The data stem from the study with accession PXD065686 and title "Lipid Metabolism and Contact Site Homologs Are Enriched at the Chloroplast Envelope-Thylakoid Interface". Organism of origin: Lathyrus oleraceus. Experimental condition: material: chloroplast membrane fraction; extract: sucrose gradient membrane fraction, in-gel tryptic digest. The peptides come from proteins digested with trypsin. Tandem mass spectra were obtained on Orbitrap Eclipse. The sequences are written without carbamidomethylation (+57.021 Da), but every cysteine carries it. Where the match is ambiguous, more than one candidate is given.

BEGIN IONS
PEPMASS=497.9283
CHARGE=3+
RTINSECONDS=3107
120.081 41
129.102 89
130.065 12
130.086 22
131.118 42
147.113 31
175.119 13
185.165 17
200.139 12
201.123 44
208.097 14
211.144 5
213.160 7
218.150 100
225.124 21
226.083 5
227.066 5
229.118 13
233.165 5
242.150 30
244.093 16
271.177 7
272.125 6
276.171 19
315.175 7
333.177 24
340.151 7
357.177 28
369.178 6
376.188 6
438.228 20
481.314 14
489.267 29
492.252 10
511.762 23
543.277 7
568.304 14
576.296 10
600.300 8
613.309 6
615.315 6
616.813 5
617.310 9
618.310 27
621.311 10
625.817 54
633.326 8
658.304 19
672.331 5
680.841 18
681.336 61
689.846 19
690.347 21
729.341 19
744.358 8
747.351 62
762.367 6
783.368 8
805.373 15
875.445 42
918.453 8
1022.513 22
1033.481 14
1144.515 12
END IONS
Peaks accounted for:
147.113 → y(1)+ +K
218.150 → y(2)+ +A
333.177 → y(3)+ +D
489.267 → y(5)+ +GV
618.310 → y(6)+ +E
747.351 → y(7)+ +E
875.445 → y(8)+ +K
438.228 → y(8)++
1022.513 → y(9)+ +F
511.762 → y(9)++
568.304 → y(10)++ +L
625.817 → y(11)++ +D
689.846 → y(12)++ +Q
242.150 → b(2)+ +LQ
357.177 → b(3)+ +D
129.102 → y(1)-H2O+
130.086 → y(1)-NH3+
200.139 → y(2)-H2O+
201.123 → y(2)-NH3+
729.341 → y(7)-H2O+
616.813 → y(11)-H2O++
617.310 → y(11)-NH3++
680.841 → y(12)-H2O++
681.336 → y(12)-NH3++
225.124 → b(2)-NH3+
340.151 → b(3)-NH3+
600.300 → b(5)-NH3+
492.252 → parent-NH3+++
229.118 → internal DL
244.093 → internal QD
272.125 → internal GVD
276.171 → internal FK
376.188 → internal DLF
120.081 → imm F
690.347 → y(12)++ isotope
Possible sequences: {"LQDLFKEEGVDAK": 0.99}
PTMs: none; Formula: C66H106N16O23; Error: +0.9 ppm; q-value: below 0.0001; Protein match: ribose-5-phosphate isomerase (KIW84_071680, A0A9D4VLC4); Organism: Pisum sativum; Neutral mass: 1490.763 Da; Stretches of unproven order: G9-V10